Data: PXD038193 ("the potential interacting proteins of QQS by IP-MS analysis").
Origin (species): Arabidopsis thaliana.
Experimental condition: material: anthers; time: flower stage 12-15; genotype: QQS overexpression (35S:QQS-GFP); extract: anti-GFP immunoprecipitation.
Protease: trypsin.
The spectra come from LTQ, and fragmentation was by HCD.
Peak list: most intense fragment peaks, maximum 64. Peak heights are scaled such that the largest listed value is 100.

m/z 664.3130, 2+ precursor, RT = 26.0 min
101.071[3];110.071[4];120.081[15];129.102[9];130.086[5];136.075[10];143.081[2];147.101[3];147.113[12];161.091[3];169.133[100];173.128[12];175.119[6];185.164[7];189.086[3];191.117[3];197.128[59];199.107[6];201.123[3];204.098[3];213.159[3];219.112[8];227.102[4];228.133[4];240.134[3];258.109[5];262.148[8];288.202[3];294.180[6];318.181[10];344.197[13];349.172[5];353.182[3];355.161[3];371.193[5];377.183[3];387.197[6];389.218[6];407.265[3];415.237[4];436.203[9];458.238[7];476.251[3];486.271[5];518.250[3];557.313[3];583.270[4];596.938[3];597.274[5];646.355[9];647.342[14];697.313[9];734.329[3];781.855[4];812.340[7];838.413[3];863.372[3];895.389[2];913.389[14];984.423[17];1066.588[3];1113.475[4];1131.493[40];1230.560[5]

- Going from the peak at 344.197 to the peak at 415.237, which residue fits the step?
  Difference 71.040, in line with alanine (A) (residue mass 71.037).

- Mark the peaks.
  m/z 147.11: y1 +K
m/z 349.17: y3 +SD
m/z 436.20: y4 +S
m/z 583.27: y5 +F
m/z 697.31: y6 +N
m/z 812.34: y7 +D
m/z 913.39: y8 +T
m/z 984.42: y9 +A
m/z 1131.49: y10 +F
m/z 1230.56: y11 +V
m/z 197.13: b2 +PV
m/z 344.20: b3 +F
m/z 415.24: b4 +A
m/z 129.10: y1-H2O
m/z 130.09: y1-NH3
m/z 1113.48: y10-H2O
m/z 169.13: a2
m/z 191.12: internal FA-CO
m/z 219.11: internal FA
m/z 318.18: internal VFA
m/z 120.08: imm(F)

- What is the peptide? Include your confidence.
  PVFATDNFSSDK
Confidence: 99%

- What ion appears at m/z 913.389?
  What appears at m/z 913.389 is y8, namely the last 8 residues (TDNFSSDK), charge 1+.

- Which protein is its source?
  F7F22.4 (Q9SHN6), residues 622 to 633; number of other genes with the same peptide: 4.